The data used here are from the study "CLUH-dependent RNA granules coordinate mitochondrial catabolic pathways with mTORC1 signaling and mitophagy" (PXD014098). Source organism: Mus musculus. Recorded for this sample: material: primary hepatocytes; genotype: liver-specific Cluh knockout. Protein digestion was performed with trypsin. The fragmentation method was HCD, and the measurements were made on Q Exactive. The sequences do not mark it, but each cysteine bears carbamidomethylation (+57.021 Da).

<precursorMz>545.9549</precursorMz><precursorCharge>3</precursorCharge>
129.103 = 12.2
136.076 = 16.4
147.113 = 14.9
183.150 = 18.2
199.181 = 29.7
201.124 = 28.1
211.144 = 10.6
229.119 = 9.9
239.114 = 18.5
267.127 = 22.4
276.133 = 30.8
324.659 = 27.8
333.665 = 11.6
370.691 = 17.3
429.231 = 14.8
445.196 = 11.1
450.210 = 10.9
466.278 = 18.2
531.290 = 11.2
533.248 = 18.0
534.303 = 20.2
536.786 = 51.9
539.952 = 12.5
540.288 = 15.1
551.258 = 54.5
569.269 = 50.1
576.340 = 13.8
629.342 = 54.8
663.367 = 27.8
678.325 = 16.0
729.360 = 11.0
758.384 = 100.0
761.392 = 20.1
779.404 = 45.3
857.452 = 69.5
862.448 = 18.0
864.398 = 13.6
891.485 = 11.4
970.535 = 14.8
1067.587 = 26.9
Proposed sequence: HTQTTPLVEYYRK, 0.99
Calculated mass: 1634.8417 Da | Precursor error: +0.7 ppm | Intensity explained: 74% | Source protein: Adenylate kinase 2, mitochondrial (Ak2, Q9WTP6) | Location: 191-203 | Protein's organism: Mus musculus
Peaks accounted for: y5 758.384, y6 857.452, y4 629.342, b5-H2O 551.258, b5 569.269, b7 779.404, b5-H2O 2+ 276.133, internal VE-CO 201.124, b6-H2O 2+ 324.659, y8 1067.587, y8 2+ 534.303, b7-H2O 761.392, b2 239.114, internal PL-CO 183.150, y3 466.278, y5-H2O 2+ 370.691, imm(Y) 136.076, parent-H2O 3+ isotope 540.288, y1 147.113, y7 970.535, y6 2+ 429.231, parent-H2O 3+ 539.952, y1-H2O 129.103, b6 2+ 333.665, b4-H2O 450.210, internal PL 211.144, internal VE 229.119